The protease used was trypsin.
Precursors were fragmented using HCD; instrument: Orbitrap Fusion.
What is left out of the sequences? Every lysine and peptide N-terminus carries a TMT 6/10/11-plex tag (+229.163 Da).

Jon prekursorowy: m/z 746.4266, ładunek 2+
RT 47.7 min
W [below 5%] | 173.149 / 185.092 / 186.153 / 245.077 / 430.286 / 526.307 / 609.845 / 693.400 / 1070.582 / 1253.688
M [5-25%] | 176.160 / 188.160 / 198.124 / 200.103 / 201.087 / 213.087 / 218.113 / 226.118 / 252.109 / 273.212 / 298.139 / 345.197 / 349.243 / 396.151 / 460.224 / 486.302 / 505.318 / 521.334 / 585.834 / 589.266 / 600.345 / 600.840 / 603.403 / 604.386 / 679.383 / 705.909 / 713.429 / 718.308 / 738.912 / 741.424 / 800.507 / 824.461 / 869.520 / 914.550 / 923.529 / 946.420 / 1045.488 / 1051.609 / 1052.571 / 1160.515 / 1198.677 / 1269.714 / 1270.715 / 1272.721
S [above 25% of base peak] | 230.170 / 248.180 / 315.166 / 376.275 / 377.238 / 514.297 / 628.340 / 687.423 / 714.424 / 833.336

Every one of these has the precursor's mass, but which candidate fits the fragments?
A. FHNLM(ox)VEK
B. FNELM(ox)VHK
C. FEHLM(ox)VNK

A, i.e. FHNLM(ox)VEK.

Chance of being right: 99%
Labelled peaks: {"y1": 376.28, "y2": 505.32, "y3": 604.39, "b1": 377.24, "b2": 514.30, "b3": 628.34, "b4": 741.42, "y4-CH4SO": 687.42, "y5-CH4SO": 800.51, "y6-CH4SO": 914.55, "y7-CH4SO": 1051.61, "b5-CH4SO": 824.46, "b6-CH4SO": 923.53, "b7-CH4SO": 1052.57, "a1": 349.24, "a2": 486.30, "a3": 600.35, "a4": 713.43, "p-CH4SO++": 714.42, "tag ion": 230.17}